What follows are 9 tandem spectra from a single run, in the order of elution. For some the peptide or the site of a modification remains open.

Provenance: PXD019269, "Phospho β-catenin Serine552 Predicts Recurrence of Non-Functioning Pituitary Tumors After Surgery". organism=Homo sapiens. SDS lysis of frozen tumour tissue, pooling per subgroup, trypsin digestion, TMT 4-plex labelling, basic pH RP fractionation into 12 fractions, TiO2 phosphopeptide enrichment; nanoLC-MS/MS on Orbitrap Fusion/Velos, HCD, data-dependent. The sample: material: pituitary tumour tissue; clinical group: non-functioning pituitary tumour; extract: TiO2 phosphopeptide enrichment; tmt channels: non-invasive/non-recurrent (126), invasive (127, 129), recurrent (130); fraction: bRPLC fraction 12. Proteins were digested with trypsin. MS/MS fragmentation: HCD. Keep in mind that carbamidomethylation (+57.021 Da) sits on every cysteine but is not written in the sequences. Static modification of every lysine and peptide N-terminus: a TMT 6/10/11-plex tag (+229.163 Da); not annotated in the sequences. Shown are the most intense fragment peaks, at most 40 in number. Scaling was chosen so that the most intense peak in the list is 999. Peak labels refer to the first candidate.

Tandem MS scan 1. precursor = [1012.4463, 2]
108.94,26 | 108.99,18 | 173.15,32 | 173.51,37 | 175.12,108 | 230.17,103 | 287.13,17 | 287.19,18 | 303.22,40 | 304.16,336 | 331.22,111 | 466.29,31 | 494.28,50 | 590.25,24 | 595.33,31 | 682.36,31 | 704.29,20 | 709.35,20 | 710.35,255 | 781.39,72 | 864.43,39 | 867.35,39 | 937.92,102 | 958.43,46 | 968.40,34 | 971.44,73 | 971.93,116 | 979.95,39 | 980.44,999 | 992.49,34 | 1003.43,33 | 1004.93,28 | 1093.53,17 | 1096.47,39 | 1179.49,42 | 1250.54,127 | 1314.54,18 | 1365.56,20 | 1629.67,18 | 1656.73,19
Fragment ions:
175.12,y1
304.16,y2
590.25,y5
704.29,y6
867.35,y7
968.40,y8
1096.47,y9
1314.54,y11
331.22,b1
494.28,b2
595.33,b3
710.35,b4
781.39,b5
287.13,y2-NH3
1179.49,y10-CH4SO
1250.54,y11-CH4SO
1365.56,y12-CH4SO
1629.67,y14-CH4SO
864.43,b6-CH4SO
992.49,b7-CH4SO
1093.53,b8-CH4SO
1656.73,b13-CH4SO
303.22,a1
466.29,a2
682.36,a4
980.44,precursor-CH4SO^2
1003.43,precursor-H2O^2
230.17,whole tag
Match: TYTDAM(ox)QTYNGNDER (prob. 99%)

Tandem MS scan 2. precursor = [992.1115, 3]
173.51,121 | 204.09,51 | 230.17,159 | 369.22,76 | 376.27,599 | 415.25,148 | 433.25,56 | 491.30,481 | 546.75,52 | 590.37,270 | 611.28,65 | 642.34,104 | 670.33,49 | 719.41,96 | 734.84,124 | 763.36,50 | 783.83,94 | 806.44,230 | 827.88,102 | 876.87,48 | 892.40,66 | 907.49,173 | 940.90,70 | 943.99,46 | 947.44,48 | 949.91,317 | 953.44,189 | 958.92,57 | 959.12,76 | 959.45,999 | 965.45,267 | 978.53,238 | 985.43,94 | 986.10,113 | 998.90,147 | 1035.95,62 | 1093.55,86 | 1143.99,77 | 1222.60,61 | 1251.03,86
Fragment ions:
376.27,y1
491.30,y2
590.37,y3
719.41,y4
806.44,y5
907.49,y6
978.53,y7
1093.55,y8
1222.60,y9
415.25,b2
546.75,b7^2
611.28,b8^2
783.83,b11^2
876.87,b13^2
998.90,b15^2
369.22,b5-H3PO4^2
433.25,b6-H3PO4^2
670.33,b10-H3PO4^2
734.84,b11-H3PO4^2
763.36,b12-H3PO4^2
827.88,b13-H3PO4^2
892.40,b14-H3PO4^2
949.91,b15-H3PO4^2
985.43,b16-H3PO4^2
1035.95,b17-H3PO4^2
1143.99,b19-H3PO4^2
1251.03,b21-H3PO4^2
959.45,precursor-H3PO4^3
986.10,precursor-H2O^3
230.17,whole tag
Match: GQPRS(ph)QEESEEGEEDATSEVDK (prob. 99%)

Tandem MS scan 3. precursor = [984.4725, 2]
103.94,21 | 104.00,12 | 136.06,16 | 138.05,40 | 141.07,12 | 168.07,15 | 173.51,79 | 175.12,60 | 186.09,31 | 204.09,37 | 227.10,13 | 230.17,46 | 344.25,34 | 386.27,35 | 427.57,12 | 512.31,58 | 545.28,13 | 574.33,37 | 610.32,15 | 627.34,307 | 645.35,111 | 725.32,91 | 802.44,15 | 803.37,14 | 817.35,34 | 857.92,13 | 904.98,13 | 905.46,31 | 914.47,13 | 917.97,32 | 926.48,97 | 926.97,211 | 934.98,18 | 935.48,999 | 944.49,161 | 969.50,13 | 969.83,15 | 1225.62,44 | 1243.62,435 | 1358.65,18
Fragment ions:
175.12,y1
574.33,y5
802.44,y7
1243.62,y12
1358.65,y13
386.27,b1
725.32,b4
914.47,y8-NH3
1225.62,y12-H2O
512.31,b3-H3PO4
627.34,b4-H3PO4
935.48,precursor-H3PO4^2
230.17,whole tag
Match: RGS(ph)DPASGEVEASQLR (prob. 90%)

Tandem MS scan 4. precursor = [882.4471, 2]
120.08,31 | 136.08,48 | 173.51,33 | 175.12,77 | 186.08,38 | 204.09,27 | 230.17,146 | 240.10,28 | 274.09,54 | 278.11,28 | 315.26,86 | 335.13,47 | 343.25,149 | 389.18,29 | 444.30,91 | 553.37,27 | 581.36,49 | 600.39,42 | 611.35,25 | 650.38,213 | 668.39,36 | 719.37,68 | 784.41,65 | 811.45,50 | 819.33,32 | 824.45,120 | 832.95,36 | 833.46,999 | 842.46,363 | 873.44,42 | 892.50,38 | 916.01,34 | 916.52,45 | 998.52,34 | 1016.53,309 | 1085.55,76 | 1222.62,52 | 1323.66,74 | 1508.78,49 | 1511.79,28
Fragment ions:
175.12,y1
719.37,y6
1016.53,y9
343.25,b1
444.30,b2
581.36,b3
998.52,y9-H2O
1085.55,y10-H3PO4
1222.62,y11-H3PO4
1323.66,y12-H3PO4
650.38,b4-H3PO4
315.26,a1
553.37,a3
833.46,precursor-H3PO4^2
873.44,precursor-H2O^2
230.17,whole tag
Match: ITHS(ph)PTVSQVTER (prob. 98%)

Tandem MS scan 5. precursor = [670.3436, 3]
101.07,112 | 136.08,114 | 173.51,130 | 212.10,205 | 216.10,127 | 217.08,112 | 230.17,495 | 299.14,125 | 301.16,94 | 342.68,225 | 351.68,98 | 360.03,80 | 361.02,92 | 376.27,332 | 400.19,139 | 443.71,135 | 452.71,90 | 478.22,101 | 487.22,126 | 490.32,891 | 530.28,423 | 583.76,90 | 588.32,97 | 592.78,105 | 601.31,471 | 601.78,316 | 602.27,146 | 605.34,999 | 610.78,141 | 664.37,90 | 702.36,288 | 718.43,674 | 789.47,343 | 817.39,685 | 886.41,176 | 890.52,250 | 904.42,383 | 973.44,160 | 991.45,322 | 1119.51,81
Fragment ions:
376.27,y1
490.32,y2
605.34,y3
718.43,y4
789.47,y5
890.52,y6
530.28,b4
601.31,b5
702.36,b6
817.39,b7
904.42,b8
991.45,b9
1119.51,b10
588.32,y3-NH3
886.41,b8-H2O
973.44,b9-H2O
216.10,int SQ
217.08,int TD
101.07,imm Q
230.17,whole tag
Match: AGGDATDSSQTALDNK (prob. 99%)

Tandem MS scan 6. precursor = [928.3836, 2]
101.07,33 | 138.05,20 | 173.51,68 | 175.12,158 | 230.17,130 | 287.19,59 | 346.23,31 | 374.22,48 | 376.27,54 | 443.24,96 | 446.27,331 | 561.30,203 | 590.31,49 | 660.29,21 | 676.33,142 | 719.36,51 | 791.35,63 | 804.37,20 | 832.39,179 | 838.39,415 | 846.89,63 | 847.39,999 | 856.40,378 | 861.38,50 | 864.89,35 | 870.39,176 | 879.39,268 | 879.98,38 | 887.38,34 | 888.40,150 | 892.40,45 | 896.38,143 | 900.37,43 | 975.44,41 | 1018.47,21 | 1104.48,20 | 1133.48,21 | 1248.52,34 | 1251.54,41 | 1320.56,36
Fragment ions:
175.12,y1
446.27,y4
561.30,y5
676.33,y6
791.35,y7
892.40,y8
287.19,b1
374.22,b2
975.44,y9-CH4SO
1104.48,y10-CH4SO
1251.54,y11-CH4SO
443.24,b3-H3PO4
590.31,b4-H3PO4
719.36,b5-H3PO4
900.37,b6-CH4SO
346.23,a2
879.39,precursor-H3PO4^2
896.38,precursor-CH4SO^2
230.17,whole tag
Match: GSS(ph)FEM(ox)TDDDSAIR (prob. 98%)

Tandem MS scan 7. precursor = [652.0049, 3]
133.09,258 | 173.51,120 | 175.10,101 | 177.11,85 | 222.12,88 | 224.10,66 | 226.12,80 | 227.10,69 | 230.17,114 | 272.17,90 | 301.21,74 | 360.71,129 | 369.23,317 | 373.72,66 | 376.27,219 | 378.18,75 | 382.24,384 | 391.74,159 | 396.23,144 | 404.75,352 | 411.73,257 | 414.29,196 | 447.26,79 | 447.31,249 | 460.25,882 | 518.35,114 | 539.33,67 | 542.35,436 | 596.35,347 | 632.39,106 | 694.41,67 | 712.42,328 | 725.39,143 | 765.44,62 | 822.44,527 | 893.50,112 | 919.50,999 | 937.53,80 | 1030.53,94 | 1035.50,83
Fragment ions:
272.17,y2
539.33,y5
596.35,y6
725.39,y7
822.44,y8
411.73,y8^2
919.50,y9
460.25,y9^2
301.21,b1
414.29,b2
542.35,b3
1035.50,b7
1030.53,y10-NH3
712.42,b5-H3PO4
937.53,b7-H3PO4
226.12,int PQ
227.10,int PE
230.17,whole tag
Match: ALQTS(ph)PQPPEGPGLPR (prob. 85%) or ALQT(ph)SPQPPEGPGLPR (prob. 15%)
Same sequence; the site is what is uncertain.

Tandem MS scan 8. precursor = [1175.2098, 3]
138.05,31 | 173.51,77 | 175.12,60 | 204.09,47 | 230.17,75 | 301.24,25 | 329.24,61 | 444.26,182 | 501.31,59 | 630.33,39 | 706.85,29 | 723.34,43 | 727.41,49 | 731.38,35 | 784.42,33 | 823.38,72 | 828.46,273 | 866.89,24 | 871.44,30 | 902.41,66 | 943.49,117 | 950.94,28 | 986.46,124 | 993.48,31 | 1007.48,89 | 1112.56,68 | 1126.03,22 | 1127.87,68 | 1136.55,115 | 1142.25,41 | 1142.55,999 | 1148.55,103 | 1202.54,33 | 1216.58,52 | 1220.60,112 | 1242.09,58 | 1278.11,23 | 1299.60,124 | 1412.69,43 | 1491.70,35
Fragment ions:
175.12,y1
501.31,y4
727.41,y6
828.46,y7
943.49,y8
1216.58,y11
1412.69,y13
706.85,y13^2
1112.56,y21^2
1220.60,y23^2
1278.11,y24^2
329.24,b1
444.26,b2
630.33,b4
731.38,b5
1491.70,y29-H3PO4^2
871.44,b7-H3PO4
986.46,b8-H3PO4
1202.54,b10-H3PO4
723.34,b12-H3PO4^2
823.38,b14-H3PO4^2
866.89,b15-H3PO4^2
902.41,b16-H3PO4^2
950.94,b17-H3PO4^2
1007.48,b18-H3PO4^2
1242.09,b23-H3PO4^2
1299.60,b24-H3PO4^2
301.24,a1
1142.55,precursor-H3PO4^3
230.17,whole tag
Match: VDGETAS(ph)DSESRAESAPLPVSADDTPEVLNR (prob. 95%)

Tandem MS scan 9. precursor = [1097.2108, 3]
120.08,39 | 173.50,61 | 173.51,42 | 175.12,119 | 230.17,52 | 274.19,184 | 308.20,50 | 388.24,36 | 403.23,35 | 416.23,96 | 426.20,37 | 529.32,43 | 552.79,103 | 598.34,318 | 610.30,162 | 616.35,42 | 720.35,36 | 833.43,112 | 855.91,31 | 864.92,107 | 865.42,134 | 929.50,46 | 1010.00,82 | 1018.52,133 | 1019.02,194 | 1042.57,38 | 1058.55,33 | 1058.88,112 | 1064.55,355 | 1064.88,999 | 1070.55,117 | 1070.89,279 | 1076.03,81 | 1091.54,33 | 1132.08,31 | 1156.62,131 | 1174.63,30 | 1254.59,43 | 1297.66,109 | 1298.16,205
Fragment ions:
175.12,y1
274.19,y2
403.23,y3
720.35,y6
833.43,y7
552.79,y9^2
610.30,y10^2
864.92,y15^2
1018.52,y18^2
1132.08,y20^2
1297.66,y23^2
416.23,b2
529.32,b3
1254.59,b9
855.91,y15-H2O^2
1010.00,y18-NH3^2
598.34,b4-H3PO4
929.50,b7-H3PO4
1042.57,b8-H3PO4
1156.62,b9-H3PO4
388.24,a2
1064.55,precursor-H3PO4^3
1091.54,precursor-NH3^3
308.20,int PPL
120.08,imm F
230.17,whole tag
865.42,y15^2+i
1019.02,y18^2+i
1064.88,precursor-H3PO4^3+i
1298.16,y23^2+i
Match: GELS(ph)PSFLNPPLPPSIDDRDLSTEEVR (prob. 70%) or GELSPS(ph)FLNPPLPPSIDDRDLSTEEVR (prob. 30%)
Same sequence; the site is what is uncertain.